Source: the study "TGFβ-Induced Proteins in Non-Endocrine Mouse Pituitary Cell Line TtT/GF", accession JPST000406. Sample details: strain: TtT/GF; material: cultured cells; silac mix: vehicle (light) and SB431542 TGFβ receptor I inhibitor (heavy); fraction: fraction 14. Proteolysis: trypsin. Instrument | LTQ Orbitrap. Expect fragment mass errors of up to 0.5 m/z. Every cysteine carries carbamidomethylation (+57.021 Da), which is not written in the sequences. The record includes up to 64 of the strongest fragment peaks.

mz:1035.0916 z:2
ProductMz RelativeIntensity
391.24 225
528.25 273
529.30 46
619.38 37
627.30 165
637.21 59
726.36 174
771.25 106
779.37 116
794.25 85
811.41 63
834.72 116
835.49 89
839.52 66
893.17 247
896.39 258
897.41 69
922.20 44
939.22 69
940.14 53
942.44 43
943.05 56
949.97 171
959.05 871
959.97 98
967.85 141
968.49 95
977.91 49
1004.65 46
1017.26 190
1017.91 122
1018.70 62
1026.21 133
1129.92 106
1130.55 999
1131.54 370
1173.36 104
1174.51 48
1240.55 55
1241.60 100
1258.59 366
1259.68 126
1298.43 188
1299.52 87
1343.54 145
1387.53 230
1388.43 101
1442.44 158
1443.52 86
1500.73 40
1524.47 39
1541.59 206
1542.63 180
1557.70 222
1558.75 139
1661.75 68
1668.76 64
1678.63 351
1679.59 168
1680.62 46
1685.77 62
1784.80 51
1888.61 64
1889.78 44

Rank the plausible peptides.
* NAVVQGLEQPHGLVVHPLR[+6.0201] [0.99]

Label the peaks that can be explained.
y3 +PLR[+6.0201] at 391.24, y4 +H at 528.25, y5 +V at 627.30, y6 +V at 726.36, y7 +L at 839.52, y8 +G at 896.39, y10 +PH at 1130.55, y11 +Q at 1258.59, y12 +E at 1387.53, y13 +L at 1500.73, y14 +G at 1557.70, y14^2+ at 779.37, y15 +Q at 1685.77, y16 +V at 1784.80, y16^2+ at 893.17, y17^2+ +V at 942.44, y18^2+ +A at 977.91, b8 at 811.41, b9 +Q at 939.22, b11 +PH at 1173.36, b13 +GL at 1343.54, b14 +V at 1442.44, b15 +V at 1541.59, b15^2+ at 771.25, b16 +H at 1678.63, y11-18 at 1240.55, y11-17 at 1241.60, y15-17 at 1668.76, b8-17 at 794.25, b9-17 at 922.20, b15-17 at 1524.47, b16-17 at 1661.75, precursor-18^2+ at 1026.21, y4 isotope at 529.30, y8 isotope at 897.41, b9 isotope at 940.14, y10 isotope at 1131.54, b11 isotope at 1174.51, y11 isotope at 1259.68, y12 isotope at 1388.43, b14 isotope at 1443.52, b15 isotope at 1542.63, y14 isotope at 1558.75, b16 isotope at 1679.59

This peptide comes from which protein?
Prolow-density lipoprotein receptor-related protein 1 (Lrp1, Q91ZX7), residues 1696 to 1714.